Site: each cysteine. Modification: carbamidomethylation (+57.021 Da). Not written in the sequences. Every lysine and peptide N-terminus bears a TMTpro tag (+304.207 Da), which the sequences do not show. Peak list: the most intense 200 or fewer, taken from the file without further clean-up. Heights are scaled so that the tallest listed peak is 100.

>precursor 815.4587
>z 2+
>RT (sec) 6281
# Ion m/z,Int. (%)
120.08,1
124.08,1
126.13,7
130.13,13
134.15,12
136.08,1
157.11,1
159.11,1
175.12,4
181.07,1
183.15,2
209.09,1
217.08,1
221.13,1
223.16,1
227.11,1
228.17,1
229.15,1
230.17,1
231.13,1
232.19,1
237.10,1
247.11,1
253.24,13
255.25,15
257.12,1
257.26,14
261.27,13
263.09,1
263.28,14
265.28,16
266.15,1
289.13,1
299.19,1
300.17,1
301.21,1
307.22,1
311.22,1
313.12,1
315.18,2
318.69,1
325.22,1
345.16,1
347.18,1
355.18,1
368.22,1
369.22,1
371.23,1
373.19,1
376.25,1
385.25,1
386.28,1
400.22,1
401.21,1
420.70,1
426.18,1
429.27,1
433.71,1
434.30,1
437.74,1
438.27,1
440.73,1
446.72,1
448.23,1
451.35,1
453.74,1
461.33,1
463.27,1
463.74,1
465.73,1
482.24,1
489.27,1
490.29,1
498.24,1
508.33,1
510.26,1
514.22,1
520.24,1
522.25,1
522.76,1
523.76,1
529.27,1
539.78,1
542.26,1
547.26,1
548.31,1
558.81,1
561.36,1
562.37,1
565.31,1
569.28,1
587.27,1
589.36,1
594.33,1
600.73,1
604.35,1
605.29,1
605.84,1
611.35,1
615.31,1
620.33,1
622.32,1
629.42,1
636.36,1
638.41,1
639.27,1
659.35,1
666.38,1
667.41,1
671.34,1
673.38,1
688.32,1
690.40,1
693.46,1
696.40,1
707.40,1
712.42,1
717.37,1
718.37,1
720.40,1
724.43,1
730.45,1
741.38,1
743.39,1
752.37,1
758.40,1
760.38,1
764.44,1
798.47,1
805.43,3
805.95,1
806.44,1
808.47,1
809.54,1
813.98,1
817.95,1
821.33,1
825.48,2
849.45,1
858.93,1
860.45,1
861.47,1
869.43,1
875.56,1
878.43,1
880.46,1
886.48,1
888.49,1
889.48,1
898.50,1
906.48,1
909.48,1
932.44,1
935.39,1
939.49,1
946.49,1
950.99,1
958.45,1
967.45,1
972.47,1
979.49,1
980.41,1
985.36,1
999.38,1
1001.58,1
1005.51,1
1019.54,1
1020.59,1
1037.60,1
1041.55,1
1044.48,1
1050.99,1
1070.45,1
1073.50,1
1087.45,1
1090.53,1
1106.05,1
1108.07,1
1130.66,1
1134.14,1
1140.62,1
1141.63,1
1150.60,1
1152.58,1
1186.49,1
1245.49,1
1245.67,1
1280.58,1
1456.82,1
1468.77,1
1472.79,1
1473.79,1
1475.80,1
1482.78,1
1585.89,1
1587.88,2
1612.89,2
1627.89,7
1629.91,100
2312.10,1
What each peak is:
175.12	y1 +R
385.25	y3 +PL
611.35	y5 +PE
724.43	y6 +I
825.48	y7 +T
1041.55	y9 +TD
1140.62	y10 +V
376.25	b1 +A
490.29	b2 +N
589.36	b3 +V
690.40	b4 +T
805.43	b5 +D
906.48	b6 +T
1245.67	b9 +IPE
157.11	y1-H2O
594.33	y5-NH3
707.40	y6-NH3
808.47	y7-NH3
673.38	b4-NH3
888.49	b6-H2O
1001.58	b7-H2O
561.36	a3
1629.91	prec
126.13	reporter
130.13	reporter
134.15	reporter
562.37	a3 isotope
806.44	b5 isotope
1141.63	y10 isotope
Ranking: {"ANVTDTIPEPLR": "low"}

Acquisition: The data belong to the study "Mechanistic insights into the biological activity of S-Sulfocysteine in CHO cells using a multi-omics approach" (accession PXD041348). Derived from Cricetulus griseus. Sample details: run type: fraction series; strain: CHO-K1 GS; material: cells; extract: tryptic peptides, high pH reversed-phase fraction; fraction: fraction 2. The proteins underwent trypsin digestion. Acquisition instrument: timsTOF Pro.